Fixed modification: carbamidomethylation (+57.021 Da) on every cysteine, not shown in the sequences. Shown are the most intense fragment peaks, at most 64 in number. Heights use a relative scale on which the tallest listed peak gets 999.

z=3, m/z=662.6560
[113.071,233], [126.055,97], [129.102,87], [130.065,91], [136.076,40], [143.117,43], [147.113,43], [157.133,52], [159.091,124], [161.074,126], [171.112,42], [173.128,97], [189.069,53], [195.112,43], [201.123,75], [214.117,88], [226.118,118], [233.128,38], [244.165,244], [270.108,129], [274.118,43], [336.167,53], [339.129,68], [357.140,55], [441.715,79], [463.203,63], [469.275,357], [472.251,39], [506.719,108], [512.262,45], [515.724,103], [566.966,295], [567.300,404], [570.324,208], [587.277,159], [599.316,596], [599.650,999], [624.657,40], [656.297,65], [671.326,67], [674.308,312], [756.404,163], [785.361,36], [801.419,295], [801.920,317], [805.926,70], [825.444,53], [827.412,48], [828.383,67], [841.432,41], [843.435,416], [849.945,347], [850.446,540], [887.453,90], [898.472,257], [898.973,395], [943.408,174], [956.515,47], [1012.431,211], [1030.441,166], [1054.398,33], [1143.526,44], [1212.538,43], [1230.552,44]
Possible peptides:
  RSEVDSPGDSLSWTPQPK (prob. 99%)
Chemical formula: C85H132N24O31 | Calculated monoisotopic mass: 1984.9490 Da | Matched intensity: 35% | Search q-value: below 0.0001 | Residues whose order the peaks leave open: R1-V4, P7-G8, P15-Q16
Explained peaks: 129.10 (y1-H2O); 147.11 (y1); 159.09 (imm(W)); 244.17 (y2); 270.11 (internal-PGD); 357.14 (internal-DSPG); 463.20 (b9-H2O 2+); 469.28 (y4); 472.25 (b4); 506.72 (b10-H2O 2+); 515.72 (b10 2+); 570.32 (y5); 587.28 (b5); 656.30 (b6-H2O); 674.31 (b6); 756.40 (y6); 828.38 (b8); 843.44 (y7); 943.41 (b9); 956.52 (y8); 1012.43 (b10-H2O); 1030.44 (b10); 1143.53 (b11); 1212.54 (b12-H2O); 1230.55 (b12)

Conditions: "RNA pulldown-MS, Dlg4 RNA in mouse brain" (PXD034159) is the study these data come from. Sample organism: Mus musculus. Experimental condition: material: brain lysate; extract: RNA pulldown eluate (biotin elution). Enzyme: trypsin. Analysis was carried out on Q Exactive HF.